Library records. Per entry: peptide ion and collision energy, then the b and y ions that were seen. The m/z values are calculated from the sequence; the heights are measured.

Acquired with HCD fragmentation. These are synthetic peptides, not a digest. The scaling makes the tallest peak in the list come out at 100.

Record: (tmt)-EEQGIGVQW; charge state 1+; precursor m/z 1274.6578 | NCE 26
333.156 4 y2
359.213 9 b1
488.255 14 b2
602.330 1 y5
616.314 31 b3
659.351 2 y6
673.335 26 b4
786.419 66 b5
787.410 4 y7
843.441 47 b6
916.452 3 y8
942.509 100 b7
1070.568 97 b8

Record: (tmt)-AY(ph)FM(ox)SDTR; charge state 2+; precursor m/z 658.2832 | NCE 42
175.119 16 y1
276.167 100 y2
301.207 12 b1
391.194 4 y3
478.226 2 y4
544.237 11 b2
691.305 8 b3

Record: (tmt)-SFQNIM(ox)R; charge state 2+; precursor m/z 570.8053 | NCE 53
175.119 100 y1
317.202 97 b1
339.174 6 y5++
464.271 63 b2
592.329 60 b3
706.372 32 b4
819.456 1 b5

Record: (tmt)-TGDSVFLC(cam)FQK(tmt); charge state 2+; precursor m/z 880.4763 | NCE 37
331.218 20 b1
376.276 57 y1
388.239 7 b2
503.266 100 b3
504.334 24 y2
590.298 44 b4
651.403 28 y3
689.367 45 b5
811.433 42 y4
836.435 53 b6
924.517 23 y5
949.519 32 b7
1071.586 26 y6
1109.550 18 b8
1170.654 6 y7
1256.618 7 b9
1257.686 28 y8
1384.677 7 b10
1429.735 9 y10

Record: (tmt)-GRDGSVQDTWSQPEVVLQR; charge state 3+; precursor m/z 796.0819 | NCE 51
175.119 100 y1
222.150 15 b2++
279.664 25 b3++
287.192 13 b1
303.178 25 y2
308.174 10 b4++
351.690 21 b5++
372.224 6 y6++
416.262 21 y3
443.293 17 b2
465.254 27 b7++
515.330 22 y4
522.767 93 b8++
558.320 10 b3
573.291 11 b9++
614.398 25 y5
702.373 18 b5
743.441 13 y6
801.442 13 b6
840.494 21 y7
929.500 7 b7
1044.527 29 b8
1055.584 5 y9

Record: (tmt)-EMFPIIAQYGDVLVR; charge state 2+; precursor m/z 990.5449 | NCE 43
175.119 38 y1
274.187 5 y2
359.213 100 b1
387.271 7 y3
486.340 48 y4
490.253 60 b2
601.367 2 y5
637.322 32 b3
658.388 3 y6
734.374 7 b4
821.452 3 y7
847.459 15 b5
949.510 2 y8
960.543 5 b6
1020.547 5 y9
1031.580 3 b7
1133.631 3 y10
1159.638 1 b8
1246.715 2 y11
1343.768 8 y12
1490.837 1 y13

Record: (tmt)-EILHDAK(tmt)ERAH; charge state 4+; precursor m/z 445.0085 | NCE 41
156.077 30 y1
227.114 7 y2
352.531 13 y7+++
359.213 100 b1
361.724 5 b4++
383.215 3 y3
398.218 5 y8+++
419.237 7 b5++
422.592 2 b7+++
435.261 2 y5++
454.756 1 b6++
465.606 1 b8+++
470.780 16 y6++
472.297 65 b2
512.258 1 y4
528.293 31 y7++
585.381 27 b3
596.823 7 y8++
837.467 1 b5

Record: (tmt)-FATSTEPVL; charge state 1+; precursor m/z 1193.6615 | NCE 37
231.170 36 y2
328.223 16 y3
377.239 100 b1
448.276 71 b2
549.323 62 b3
636.355 46 b4
737.403 30 b5
866.446 28 b6

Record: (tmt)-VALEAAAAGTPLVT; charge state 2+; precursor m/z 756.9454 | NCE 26
120.066 1 y1
219.134 12 y2
329.239 2 b1
332.218 2 y3
400.276 1 b2
429.271 85 y4
513.360 3 b3
530.318 3 y5
587.340 2 y6
642.402 5 b4
658.377 2 y7
713.440 8 b5
729.414 1 y8
784.477 21 b6
855.514 30 b7
926.551 34 b8
983.572 18 b9
1084.620 100 b10
1294.757 4 b12

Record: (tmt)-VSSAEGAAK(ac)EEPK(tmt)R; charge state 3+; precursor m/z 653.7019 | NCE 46
175.119 100 y1
315.218 51 y3++
329.239 67 b1
379.740 15 y4++
416.271 38 b2
503.303 49 b3
564.832 6 y7++
574.340 48 b4
628.862 6 y9++
629.430 39 y3
703.382 40 b5
758.472 12 y4
760.404 54 b6
831.441 44 b7
887.515 14 y5
902.478 31 b8
1057.620 9 y6
1128.657 9 y7
1256.716 8 y9

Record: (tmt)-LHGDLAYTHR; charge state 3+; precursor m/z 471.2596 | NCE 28
175.119 12 y1
207.116 3 y3++
240.660 15 b2++
269.171 7 b3++
288.648 9 y4++
312.178 7 y2
324.167 5 y5++
326.684 100 b4++
343.254 6 b1
380.709 7 y6++
383.226 49 b5++
413.226 24 y3
418.745 26 b6++
466.733 4 y8++
480.313 7 b2
500.277 3 b7++
535.262 2 y9++
537.335 2 b3
576.289 50 y4
647.326 37 y5
652.362 26 b4
760.410 9 y6
765.446 5 b5
836.483 7 b6
875.437 3 y7
932.458 4 y8

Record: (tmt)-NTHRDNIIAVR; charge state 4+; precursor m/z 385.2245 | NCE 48
175.119 100 y1
246.812 3 b4+++
274.187 12 y2
285.154 5 b5+++
291.664 4 b3++
344.213 25 b1
345.224 59 y3
369.714 10 b4++
427.228 29 b5++
445.261 25 b2
458.309 14 y4
484.249 14 b6++
582.320 9 b3

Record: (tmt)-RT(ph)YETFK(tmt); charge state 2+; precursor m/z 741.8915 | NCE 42
376.276 100 y1
386.271 75 b1
523.344 42 y2
624.392 50 y3
753.434 19 y4
916.498 36 y5